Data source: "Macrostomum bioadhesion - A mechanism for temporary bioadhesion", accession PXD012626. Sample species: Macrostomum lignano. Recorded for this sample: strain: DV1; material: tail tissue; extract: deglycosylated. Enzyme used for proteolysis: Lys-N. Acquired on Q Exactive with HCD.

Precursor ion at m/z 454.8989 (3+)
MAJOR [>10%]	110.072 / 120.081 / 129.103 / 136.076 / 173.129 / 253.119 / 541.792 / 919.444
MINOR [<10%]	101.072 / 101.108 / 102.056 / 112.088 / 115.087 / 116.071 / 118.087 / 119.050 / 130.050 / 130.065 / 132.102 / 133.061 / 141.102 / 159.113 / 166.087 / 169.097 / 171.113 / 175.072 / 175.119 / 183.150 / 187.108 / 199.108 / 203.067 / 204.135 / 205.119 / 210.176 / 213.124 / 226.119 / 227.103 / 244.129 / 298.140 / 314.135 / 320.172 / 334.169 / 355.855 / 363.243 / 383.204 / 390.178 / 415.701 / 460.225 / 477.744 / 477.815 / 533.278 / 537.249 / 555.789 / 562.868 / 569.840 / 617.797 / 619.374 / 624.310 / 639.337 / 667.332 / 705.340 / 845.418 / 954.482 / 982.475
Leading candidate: KDSLPERFHYA
Assignment confidence: 0.99
Alternative assignments: n/a
Bond coverage: 7 of 10 | Measured neutral mass: 1361.675 Da
Assigned peaks: 136.08 (imm. Y) | 110.07 (imm. H) | 919.44 (y7) | 120.08 (imm. F) | 253.12 (y2) | 460.23 (y7++) | 667.33 (int PERFH) | 227.10 (b2-NH3) | 555.79 (b9++) | 203.07 (int DS) | 102.06 (imm. E) | 537.25 (y4) | 244.13 (b2) | 175.07 (int DS-CO) | 226.12 (b2-H2O) | 101.11 (a1) | 314.14 (b3-NH3) | 112.09 (imm. R-NH3) | 383.20 (int PER) | 390.18 (y3) | 166.09 (b3++) | 617.80 (y10++)